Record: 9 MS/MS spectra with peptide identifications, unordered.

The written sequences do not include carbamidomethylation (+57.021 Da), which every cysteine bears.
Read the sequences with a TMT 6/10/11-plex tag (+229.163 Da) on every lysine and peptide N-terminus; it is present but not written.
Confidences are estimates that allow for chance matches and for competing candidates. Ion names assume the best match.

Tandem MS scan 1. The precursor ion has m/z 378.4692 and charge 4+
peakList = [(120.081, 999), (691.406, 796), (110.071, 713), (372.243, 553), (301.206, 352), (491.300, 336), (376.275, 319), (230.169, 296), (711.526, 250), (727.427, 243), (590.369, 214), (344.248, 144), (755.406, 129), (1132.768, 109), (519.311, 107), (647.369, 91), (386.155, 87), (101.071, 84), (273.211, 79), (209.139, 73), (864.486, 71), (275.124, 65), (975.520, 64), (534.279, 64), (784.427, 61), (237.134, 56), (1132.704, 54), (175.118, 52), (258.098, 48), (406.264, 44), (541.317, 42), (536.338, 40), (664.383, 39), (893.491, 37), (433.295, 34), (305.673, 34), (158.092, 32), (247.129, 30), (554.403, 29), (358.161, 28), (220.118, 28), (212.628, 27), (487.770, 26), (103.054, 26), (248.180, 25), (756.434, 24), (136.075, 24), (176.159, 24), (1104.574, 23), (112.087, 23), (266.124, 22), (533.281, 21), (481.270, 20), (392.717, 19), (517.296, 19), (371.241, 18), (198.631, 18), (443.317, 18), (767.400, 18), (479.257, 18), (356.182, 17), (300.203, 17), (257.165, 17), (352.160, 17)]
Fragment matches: 376.275 -> y1 +K; 491.300 -> y2 +D; 590.369 -> y3 +V; 727.427 -> y4 +H; 864.486 -> y5 +H; 301.206 -> b1 +A; 372.243 -> b2 +A; 519.311 -> b3 +F; 647.369 -> b4 +Q; 784.427 -> b5 +H; 392.717 -> b5(2+); 975.520 -> y6-NH3; 487.770 -> y6-H2O(2+); 767.400 -> b5-NH3; 273.211 -> a1; 344.248 -> a2; 756.434 -> a5; 209.139 -> int(HV-CO); 237.134 -> int(HV); 247.129 -> int(HH-CO); 266.124 -> int(QH); 275.124 -> int(HH); 352.160 -> int(HVD); 101.071 -> Q immonium; 110.071 -> H immonium; 120.081 -> F immonium; 230.169 -> whole tag
Candidate: AAFQHHVDK - 0.99
Matched intensity: 69%; Protein's organism: Nematostella vectensis; Neutral mass: 1509.848 Da

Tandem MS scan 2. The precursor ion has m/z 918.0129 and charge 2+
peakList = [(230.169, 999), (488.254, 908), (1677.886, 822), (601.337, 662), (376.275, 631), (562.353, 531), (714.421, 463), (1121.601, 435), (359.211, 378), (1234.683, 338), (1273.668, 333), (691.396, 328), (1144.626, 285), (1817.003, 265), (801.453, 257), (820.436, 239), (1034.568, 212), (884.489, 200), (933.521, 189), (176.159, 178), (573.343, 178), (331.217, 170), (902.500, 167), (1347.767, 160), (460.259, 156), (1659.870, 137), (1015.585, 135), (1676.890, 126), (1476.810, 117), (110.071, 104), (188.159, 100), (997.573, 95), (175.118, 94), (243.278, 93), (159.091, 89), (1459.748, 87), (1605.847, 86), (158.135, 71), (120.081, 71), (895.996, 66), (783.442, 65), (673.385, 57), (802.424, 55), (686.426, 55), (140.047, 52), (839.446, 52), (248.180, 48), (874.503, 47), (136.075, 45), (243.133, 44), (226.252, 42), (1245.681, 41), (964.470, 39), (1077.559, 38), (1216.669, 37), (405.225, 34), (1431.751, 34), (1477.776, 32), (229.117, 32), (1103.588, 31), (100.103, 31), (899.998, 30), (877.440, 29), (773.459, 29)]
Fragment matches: 376.275 -> y1 +K; 562.353 -> y2 +W; 691.396 -> y3 +E; 820.436 -> y4 +E; 933.521 -> y5 +L; 1034.568 -> y6 +T; 1121.601 -> y7 +S; 1234.683 -> y8 +L; 1347.767 -> y9 +I; 1476.810 -> y10 +E; 359.211 -> b1 +E; 488.254 -> b2 +E; 601.337 -> b3 +I; 714.421 -> b4 +L; 801.453 -> b5 +S; 902.500 -> b6 +T; 1015.585 -> b7 +L; 1144.626 -> b8 +E; 1273.668 -> b9 +E; 1459.748 -> b10 +W; 673.385 -> y3-H2O; 802.424 -> y4-H2O; 1103.588 -> y7-H2O; 1216.669 -> y8-H2O; 783.442 -> b5-H2O; 884.489 -> b6-H2O; 997.573 -> b7-H2O; 331.217 -> a1; 460.259 -> a2; 573.343 -> a3; 686.426 -> a4; 773.459 -> a5; 874.503 -> a6; 1245.681 -> a9; 1431.751 -> a10; 243.133 -> int(EI); 159.091 -> W immonium; 230.169 -> whole tag
Candidate: EEILSTLEEWK - 0.99
Matched intensity: 77%; Protein's organism: Nematostella vectensis; Neutral mass: 1834.011 Da

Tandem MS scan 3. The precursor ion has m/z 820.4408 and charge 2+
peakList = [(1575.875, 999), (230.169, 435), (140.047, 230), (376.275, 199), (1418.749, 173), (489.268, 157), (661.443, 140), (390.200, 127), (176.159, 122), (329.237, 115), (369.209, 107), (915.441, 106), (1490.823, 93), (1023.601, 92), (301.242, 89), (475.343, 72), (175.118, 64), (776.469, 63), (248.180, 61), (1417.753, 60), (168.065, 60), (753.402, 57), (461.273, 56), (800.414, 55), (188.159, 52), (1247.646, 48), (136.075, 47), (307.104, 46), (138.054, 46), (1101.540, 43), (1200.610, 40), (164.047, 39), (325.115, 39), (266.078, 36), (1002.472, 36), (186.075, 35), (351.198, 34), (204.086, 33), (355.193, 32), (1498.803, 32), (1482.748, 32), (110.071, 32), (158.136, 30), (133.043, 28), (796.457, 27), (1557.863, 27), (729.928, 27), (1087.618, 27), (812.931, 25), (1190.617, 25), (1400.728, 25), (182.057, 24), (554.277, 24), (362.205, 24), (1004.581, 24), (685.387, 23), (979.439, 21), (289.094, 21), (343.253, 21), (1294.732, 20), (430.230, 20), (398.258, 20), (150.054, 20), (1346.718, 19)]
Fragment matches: 376.275 -> y1 +K; 475.343 -> y2 +V; 661.443 -> y4 +SV; 776.469 -> y5 +D; 1004.581 -> y7 +LD; 329.237 -> b1 +V; 489.268 -> b2 +C; 979.439 -> b6; 1087.618 -> y8-CH4SO; 1247.646 -> y9-CH4SO; 685.387 -> b4-CH4SO; 800.414 -> b5-CH4SO; 915.441 -> b6-CH4SO; 1002.472 -> b7-CH4SO; 1101.540 -> b8-CH4SO; 1200.610 -> b9-CH4SO; 301.242 -> a1; 461.273 -> a2; 133.043 -> C(cam) immonium; 230.169 -> whole tag
Candidate: VCM(+15.99)LDDSVVK - 0.99
Matched intensity: 36%; Protein's organism: Nematostella vectensis; Neutral mass: 1638.867 Da

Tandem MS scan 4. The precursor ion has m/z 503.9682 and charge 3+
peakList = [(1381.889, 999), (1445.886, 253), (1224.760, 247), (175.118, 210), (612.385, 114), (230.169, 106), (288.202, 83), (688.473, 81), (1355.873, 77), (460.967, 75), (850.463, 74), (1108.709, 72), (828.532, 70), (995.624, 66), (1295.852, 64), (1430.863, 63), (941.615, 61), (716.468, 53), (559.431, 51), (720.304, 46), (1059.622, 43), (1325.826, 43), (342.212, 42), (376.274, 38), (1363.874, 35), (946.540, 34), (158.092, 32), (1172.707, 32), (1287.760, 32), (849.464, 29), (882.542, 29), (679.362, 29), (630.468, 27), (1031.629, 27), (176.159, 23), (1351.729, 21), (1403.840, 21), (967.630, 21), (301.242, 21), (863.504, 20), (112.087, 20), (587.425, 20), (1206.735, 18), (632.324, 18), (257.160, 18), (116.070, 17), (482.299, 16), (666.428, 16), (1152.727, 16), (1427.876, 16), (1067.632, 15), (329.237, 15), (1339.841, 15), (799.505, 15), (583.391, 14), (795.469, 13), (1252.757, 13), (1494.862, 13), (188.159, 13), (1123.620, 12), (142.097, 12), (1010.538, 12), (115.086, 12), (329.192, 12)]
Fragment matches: 175.118 -> y1 +R; 587.425 -> b1 +K; 716.468 -> b2 +E; 863.504 -> b3 +M(+15.99); 1010.538 -> b4 +M(+15.99); 1123.620 -> b5 +I; 158.092 -> y1-NH3; 257.160 -> y2-NH3; 583.391 -> y5-CH4SO; 799.505 -> b3-CH4SO; 946.540 -> b4-CH4SO; 1059.622 -> b5-CH4SO; 1172.707 -> b6-CH4SO; 559.431 -> a1; 688.473 -> a2; 112.087 -> R-NH3 immonium; 230.169 -> whole tag
Candidate: KEM(+15.99)M(+15.99)IIVR - 0.90
Matched intensity: 20%; Protein's organism: Nematostella vectensis; Neutral mass: 1508.883 Da

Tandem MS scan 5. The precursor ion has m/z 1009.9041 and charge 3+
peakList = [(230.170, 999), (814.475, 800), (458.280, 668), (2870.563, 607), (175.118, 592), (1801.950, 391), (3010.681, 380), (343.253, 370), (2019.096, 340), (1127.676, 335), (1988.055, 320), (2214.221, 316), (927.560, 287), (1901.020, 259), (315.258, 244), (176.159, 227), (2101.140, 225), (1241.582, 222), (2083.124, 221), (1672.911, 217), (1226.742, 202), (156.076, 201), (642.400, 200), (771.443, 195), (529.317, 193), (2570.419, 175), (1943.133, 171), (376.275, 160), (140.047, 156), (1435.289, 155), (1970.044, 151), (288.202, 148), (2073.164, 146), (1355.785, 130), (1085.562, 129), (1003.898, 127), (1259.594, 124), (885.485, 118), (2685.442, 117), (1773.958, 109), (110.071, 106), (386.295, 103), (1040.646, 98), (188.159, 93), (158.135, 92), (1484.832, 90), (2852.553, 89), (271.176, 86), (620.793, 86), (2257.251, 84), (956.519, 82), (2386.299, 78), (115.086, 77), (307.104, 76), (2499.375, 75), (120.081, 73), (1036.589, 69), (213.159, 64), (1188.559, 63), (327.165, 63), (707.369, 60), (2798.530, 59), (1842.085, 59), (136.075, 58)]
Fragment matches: 175.118 -> y1 +R; 288.202 -> y2 +I; 814.475 -> y8; 927.560 -> y9 +I; 1040.646 -> y10 +I; 1127.676 -> y11 +S; 1226.742 -> y12 +V; 1355.785 -> y13 +E; 1484.832 -> y14 +E; 1842.085 -> y15 +K; 1943.133 -> y16 +T; 1036.589 -> y17(2+) +E; 2257.251 -> y19 +NA; 2386.299 -> y20 +E; 2499.375 -> y21 +L; 2570.419 -> y22 +A; 2685.442 -> y23 +D; 343.253 -> b1 +I; 458.280 -> b2 +D; 529.317 -> b3 +A; 642.400 -> b4 +L; 771.443 -> b5 +E; 885.485 -> b6 +N; 956.519 -> b7 +A; 1085.562 -> b8 +E; 1672.911 -> b11 +TKE; 1801.950 -> b12 +E; 1901.020 -> b13 +V; 1988.055 -> b14 +S; 2101.140 -> b15 +I; 2214.221 -> b16 +I; 271.176 -> y2-NH3; 1970.044 -> b14-H2O; 2083.124 -> b15-H2O; 315.258 -> a1; 1773.958 -> a12; 1003.898 -> parent-H2O(3+); 327.165 -> int(PSAA); 230.170 -> whole tag
Candidate: IDALENAETKEEVSIIPSAASIIR - 0.99
Matched intensity: 71%; Protein's organism: Nematostella vectensis; Neutral mass: 3026.690 Da

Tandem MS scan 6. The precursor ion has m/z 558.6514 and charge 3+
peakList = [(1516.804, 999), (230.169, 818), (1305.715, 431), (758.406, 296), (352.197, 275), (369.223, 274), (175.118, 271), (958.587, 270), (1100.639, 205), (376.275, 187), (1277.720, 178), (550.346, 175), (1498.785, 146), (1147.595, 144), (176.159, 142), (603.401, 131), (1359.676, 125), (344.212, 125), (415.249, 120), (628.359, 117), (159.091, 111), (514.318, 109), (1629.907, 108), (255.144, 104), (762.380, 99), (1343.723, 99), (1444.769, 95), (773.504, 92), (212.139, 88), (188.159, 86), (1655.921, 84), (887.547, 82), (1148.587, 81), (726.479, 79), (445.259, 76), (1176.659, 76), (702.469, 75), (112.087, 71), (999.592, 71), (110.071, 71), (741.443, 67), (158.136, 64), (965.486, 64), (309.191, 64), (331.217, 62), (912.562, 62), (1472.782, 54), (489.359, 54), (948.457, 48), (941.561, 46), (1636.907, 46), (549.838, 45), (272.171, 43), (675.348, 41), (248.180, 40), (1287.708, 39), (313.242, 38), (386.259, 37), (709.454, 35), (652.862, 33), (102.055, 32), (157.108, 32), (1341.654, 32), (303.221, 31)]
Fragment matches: 175.118 -> y1 +R; 272.171 -> y2 +P; 369.223 -> y3 +P; 726.479 -> y4 +K; 912.562 -> y5 +W; 999.592 -> y6 +S; 1100.639 -> y7 +T; 1343.723 -> y9 +NE; 331.217 -> b1 +T; 445.259 -> b2 +N; 675.348 -> b4 +ET; 762.380 -> b5 +S; 948.457 -> b6 +W; 1305.715 -> b7 +K; 157.108 -> y1-H2O; 255.144 -> y2-NH3; 352.197 -> y3-NH3; 709.454 -> y4-NH3; 1287.708 -> b7-H2O; 303.221 -> a1; 1277.720 -> a7; 102.055 -> E immonium; 112.087 -> R-NH3 immonium; 159.091 -> W immonium; 230.169 -> whole tag
Candidate: TNETSWKPPR - 0.99
Matched intensity: 43%; Protein's organism: Nematostella vectensis; Neutral mass: 1672.932 Da

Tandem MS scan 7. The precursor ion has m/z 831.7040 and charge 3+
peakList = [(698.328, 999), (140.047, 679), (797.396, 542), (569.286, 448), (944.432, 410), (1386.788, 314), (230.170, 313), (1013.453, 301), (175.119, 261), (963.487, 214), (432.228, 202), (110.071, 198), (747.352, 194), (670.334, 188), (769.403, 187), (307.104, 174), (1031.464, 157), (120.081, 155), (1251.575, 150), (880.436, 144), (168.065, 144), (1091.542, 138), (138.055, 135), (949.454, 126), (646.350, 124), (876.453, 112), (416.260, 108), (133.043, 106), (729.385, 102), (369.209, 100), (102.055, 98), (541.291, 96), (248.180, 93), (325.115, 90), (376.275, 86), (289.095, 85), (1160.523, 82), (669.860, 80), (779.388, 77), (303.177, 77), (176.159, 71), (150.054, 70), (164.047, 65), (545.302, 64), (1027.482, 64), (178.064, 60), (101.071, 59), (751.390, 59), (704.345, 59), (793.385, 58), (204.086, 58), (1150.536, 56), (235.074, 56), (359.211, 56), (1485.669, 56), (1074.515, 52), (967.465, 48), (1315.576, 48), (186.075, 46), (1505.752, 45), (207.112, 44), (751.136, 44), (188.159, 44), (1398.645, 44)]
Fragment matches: 175.119 -> y1 +R; 303.177 -> y2 +Q; 416.260 -> y3 +L; 545.302 -> y4 +E; 646.350 -> y5 +T; 793.385 -> y6 +M(+15.99); 1027.482 -> y8 +SF; 1315.576 -> y10 +CQ; 432.228 -> b2 +SD; 569.286 -> b3 +H; 698.328 -> b4 +E; 797.396 -> b5 +V; 944.432 -> b6 +M(+15.99); 1031.464 -> b7 +S; 729.385 -> y6-CH4SO; 876.453 -> y7-CH4SO; 963.487 -> y8-CH4SO; 1091.542 -> y9-CH4SO; 1251.575 -> y10-CH4SO; 1398.645 -> y11-CH4SO; 1485.669 -> y12-CH4SO; 779.388 -> b5-H2O; 880.436 -> b6-CH4SO; 967.465 -> b7-CH4SO; 1013.453 -> b7-H2O; 1160.523 -> b8-H2O; 541.291 -> a3; 670.334 -> a4; 769.403 -> a5; 235.074 -> int(M(+15.99)S); 289.095 -> int(CQ); 101.071 -> Q immonium; 102.055 -> E immonium; 110.071 -> H immonium; 120.081 -> F immonium; 133.043 -> C(cam) immonium; 230.170 -> whole tag
Candidate: SDHEVM(+15.99)SFCQSFM(+15.99)TELQR - 0.99
Matched intensity: 68%; Protein's organism: Nematostella vectensis; Neutral mass: 2492.090 Da

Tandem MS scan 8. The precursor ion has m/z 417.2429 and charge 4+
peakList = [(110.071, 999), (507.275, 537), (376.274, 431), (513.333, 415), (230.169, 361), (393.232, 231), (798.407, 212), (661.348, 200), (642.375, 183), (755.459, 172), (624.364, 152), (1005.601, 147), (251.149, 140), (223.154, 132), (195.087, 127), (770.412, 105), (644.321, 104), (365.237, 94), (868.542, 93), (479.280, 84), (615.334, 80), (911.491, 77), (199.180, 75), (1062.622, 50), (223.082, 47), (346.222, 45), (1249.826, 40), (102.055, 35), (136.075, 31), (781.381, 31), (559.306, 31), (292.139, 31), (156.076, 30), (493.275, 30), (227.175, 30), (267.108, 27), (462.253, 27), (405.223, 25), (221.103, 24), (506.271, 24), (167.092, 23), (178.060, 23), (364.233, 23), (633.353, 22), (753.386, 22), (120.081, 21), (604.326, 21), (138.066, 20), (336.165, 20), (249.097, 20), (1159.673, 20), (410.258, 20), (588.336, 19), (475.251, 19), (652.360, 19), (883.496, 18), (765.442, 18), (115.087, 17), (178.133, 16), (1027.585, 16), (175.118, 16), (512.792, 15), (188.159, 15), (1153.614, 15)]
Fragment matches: 376.274 -> y1 +K; 513.333 -> y2 +H; 642.375 -> y3 +E; 755.459 -> y4 +I; 868.542 -> y5 +L; 1005.601 -> y6 +H; 1062.622 -> y7 +G; 1159.673 -> y8 +P; 393.232 -> b1 +Y; 507.275 -> b2 +N; 604.326 -> b3 +P; 661.348 -> b4 +G; 798.407 -> b5 +H; 911.491 -> b6 +L; 512.792 -> b7(2+) +I; 1153.614 -> b8 +E; 624.364 -> y3-H2O; 644.321 -> b4-NH3; 781.381 -> b5-NH3; 365.237 -> a1; 479.280 -> a2; 633.353 -> a4; 770.412 -> a5; 883.496 -> a6; 167.092 -> int(GH-CO); 195.087 -> int(GH); 199.180 -> int(LI-CO); 223.154 -> int(HL-CO); 227.175 -> int(LI); 249.097 -> int(EH-H2O); 251.149 -> int(HL); 267.108 -> int(EH); 292.139 -> int(PGH); 364.233 -> int(HLI); 405.223 -> int(PGHL); 493.275 -> int(HLIE); 102.055 -> E immonium; 110.071 -> H immonium; 136.075 -> Y immonium; 230.169 -> whole tag
Candidate: YNPGHLIEHK - 0.99
Matched intensity: 90%; Protein's organism: Nematostella vectensis; Neutral mass: 1664.942 Da

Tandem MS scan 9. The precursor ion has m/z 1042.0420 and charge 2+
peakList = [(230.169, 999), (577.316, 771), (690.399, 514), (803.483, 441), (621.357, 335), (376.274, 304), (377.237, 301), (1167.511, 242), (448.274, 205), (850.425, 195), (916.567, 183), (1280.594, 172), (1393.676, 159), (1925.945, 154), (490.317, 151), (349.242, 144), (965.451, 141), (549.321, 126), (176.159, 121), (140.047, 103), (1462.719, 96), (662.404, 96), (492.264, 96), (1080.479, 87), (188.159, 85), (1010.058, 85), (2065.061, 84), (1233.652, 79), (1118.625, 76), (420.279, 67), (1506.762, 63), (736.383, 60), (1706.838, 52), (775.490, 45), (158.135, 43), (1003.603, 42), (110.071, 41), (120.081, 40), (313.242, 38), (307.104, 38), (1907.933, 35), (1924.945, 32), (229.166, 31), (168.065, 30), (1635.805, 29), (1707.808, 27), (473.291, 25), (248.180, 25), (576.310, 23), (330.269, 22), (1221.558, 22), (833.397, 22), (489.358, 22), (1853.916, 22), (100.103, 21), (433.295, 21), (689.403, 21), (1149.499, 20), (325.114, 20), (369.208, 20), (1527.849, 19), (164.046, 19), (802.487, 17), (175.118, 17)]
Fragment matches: 376.274 -> y1 +K; 490.317 -> y2 +N; 621.357 -> y3 +M; 736.383 -> y4 +D; 850.425 -> y5 +N; 965.451 -> y6 +D; 1080.479 -> y7 +D; 1167.511 -> y8 +S; 1280.594 -> y9 +L; 1393.676 -> y10 +L; 1506.762 -> y11 +I; 1635.805 -> y12 +E; 1706.838 -> y13 +A; 377.237 -> b1 +F; 448.274 -> b2 +A; 577.316 -> b3 +E; 690.399 -> b4 +I; 803.483 -> b5 +L; 916.567 -> b6 +L; 1003.603 -> b7 +S; 1118.625 -> b8 +D; 1233.652 -> b9 +D; 1462.719 -> b11 +ND; 1707.808 -> b13 +MN; 473.291 -> y2-NH3; 833.397 -> y5-NH3; 1149.499 -> y8-H2O; 349.242 -> a1; 420.279 -> a2; 549.321 -> a3; 662.404 -> a4; 775.490 -> a5; 120.081 -> F immonium; 230.169 -> whole tag
Candidate: FAEILLSDDNDMNK - 0.99
Matched intensity: 83%; Protein's organism: Nematostella vectensis; Neutral mass: 2082.069 Da

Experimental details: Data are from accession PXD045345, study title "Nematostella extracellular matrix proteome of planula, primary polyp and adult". Sample from Nematostella vectensis. The sample was digested using trypsin. The mass spectrometer used for acquisition was Q Exactive.